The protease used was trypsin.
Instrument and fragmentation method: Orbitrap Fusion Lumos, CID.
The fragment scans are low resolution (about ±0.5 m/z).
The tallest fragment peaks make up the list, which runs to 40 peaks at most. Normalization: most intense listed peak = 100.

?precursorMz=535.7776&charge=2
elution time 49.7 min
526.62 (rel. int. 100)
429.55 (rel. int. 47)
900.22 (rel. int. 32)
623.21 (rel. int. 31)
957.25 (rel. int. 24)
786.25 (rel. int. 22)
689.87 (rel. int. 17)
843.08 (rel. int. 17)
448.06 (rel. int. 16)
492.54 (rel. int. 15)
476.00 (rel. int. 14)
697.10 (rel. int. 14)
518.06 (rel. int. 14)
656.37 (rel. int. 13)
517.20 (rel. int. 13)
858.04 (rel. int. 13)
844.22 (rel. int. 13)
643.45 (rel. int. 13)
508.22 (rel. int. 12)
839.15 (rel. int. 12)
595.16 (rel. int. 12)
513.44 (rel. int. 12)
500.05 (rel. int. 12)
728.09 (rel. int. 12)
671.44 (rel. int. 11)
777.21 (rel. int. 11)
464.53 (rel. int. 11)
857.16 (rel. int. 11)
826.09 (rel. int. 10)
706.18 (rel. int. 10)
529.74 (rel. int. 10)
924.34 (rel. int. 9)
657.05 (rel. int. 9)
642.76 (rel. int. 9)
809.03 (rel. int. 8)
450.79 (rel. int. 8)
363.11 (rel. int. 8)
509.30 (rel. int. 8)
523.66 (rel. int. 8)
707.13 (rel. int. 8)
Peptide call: AAAAYFIMGR
Estimated confidence: firm, 99%
Alternative assignments: none
Modifications: none
Elemental formula: C49H75N13O12S
Mass error: +2.6 ppm
Intensity explained: 40%
Bonds covered: 5 of 9
Cleavage: one end was not made by the enzyme
Residues the ladder does not order: M8-R10
Fragment assignments: 526.62 (parent-H2O²⁺), 429.55 (y7²⁺), 623.21 (y5), 786.25 (y6), 448.06 (b5), 476.00 (y4), 595.16 (b6), 857.16 (y7), 363.11 (y3)